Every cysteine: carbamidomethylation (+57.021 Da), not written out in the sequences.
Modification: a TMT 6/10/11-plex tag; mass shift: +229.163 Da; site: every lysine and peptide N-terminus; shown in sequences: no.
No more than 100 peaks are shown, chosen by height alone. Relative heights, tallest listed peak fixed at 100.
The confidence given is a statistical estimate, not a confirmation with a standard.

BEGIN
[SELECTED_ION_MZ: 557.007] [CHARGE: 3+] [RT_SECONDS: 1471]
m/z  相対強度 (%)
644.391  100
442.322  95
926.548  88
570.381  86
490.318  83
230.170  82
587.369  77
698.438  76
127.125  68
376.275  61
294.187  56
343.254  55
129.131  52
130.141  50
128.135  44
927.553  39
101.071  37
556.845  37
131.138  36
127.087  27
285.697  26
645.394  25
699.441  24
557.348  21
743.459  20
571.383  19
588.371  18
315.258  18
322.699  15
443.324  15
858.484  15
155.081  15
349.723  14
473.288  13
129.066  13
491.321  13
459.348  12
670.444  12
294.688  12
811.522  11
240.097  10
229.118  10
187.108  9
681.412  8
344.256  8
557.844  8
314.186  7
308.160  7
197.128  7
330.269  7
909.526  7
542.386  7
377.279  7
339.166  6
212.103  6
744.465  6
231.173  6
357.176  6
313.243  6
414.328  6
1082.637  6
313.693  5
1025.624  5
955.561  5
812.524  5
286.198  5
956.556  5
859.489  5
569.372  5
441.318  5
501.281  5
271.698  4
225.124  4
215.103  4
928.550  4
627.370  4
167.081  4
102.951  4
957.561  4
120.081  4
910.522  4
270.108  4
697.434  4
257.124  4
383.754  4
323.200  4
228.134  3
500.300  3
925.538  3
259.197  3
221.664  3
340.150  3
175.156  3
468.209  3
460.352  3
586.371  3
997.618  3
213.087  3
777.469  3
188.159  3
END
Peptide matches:
1. IVQQLDVGPNK | near certain, 99%
Chemical formula: C69[13C]8H131N17[15N]2O21 | Explained intensity: 85% | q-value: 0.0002 | Protein match: Collagen alpha-3(VI) chain (COL6A3, P15989) | Location: 1467-1477 | Organism: Gallus gallus | Observed mass: 1667.999 Da | Order taken from the database: none
What each peak is:
* 644.391 = y4
* 442.322 = b2
* 926.548 = b6
* 570.381 = b3
* 490.318 = y2
* 230.170 = cleaved tag
* 587.369 = y3
* 698.438 = b4
* 127.125 = tag reporter
* 376.275 = y1
* 294.187 = y3++
* 343.254 = b1
* 129.131 = tag reporter
* 130.141 = tag reporter
* 128.135 = tag reporter
* 927.553 = b6 13C
* 101.071 = imm. Q
* 131.138 = tag reporter
* 127.087 = GP-CO internal
* 645.394 = y4 13C
* 699.441 = b4 13C
* 743.459 = y5
* 571.383 = b3 13C
* 588.371 = y3 13C
* 315.258 = a1
* 322.699 = y4++
* 443.324 = b2 13C
* 858.484 = y6
* 155.081 = GP internal
* 473.288 = y2-NH3
* 491.321 = y2 13C
* 670.444 = a4
* 294.688 = y3++ 13C
* 811.522 = b5
* 229.118 = LD internal
* 187.108 = DV-CO internal
* 681.412 = b4-NH3
* 344.256 = b1 13C
* 314.186 = y4-NH3++
* 909.526 = b6-NH3
* 542.386 = a3
* 377.279 = y1 13C
* 212.103 = PN internal
* 744.465 = y5 13C
* 231.173 = cleaved tag 13C
* 357.176 = QLD internal
* 414.328 = a2
* 1082.637 = b8
* 1025.624 = b7
* 812.524 = b5 13C
* 859.489 = y6 13C
* 215.103 = DV internal
* 928.550 = b6 13C2
* 627.370 = y4-NH3
* 910.522 = b6-NH3 13C
* 257.124 = QQ internal
* 323.200 = y4++ 13C
* 228.134 = VQ internal
* 997.618 = a7

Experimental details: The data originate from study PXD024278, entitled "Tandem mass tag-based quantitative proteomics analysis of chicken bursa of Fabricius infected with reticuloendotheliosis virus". Material from Gallus gallus was analysed. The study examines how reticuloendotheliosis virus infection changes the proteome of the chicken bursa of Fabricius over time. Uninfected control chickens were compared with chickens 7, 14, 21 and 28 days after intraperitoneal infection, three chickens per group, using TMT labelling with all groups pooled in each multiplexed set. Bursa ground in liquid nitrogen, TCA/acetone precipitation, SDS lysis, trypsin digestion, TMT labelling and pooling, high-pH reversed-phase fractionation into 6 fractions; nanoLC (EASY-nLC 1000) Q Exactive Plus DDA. Digest: trypsin. The mass spectrometer used was Q Exactive Plus, with HCD as the fragmentation method.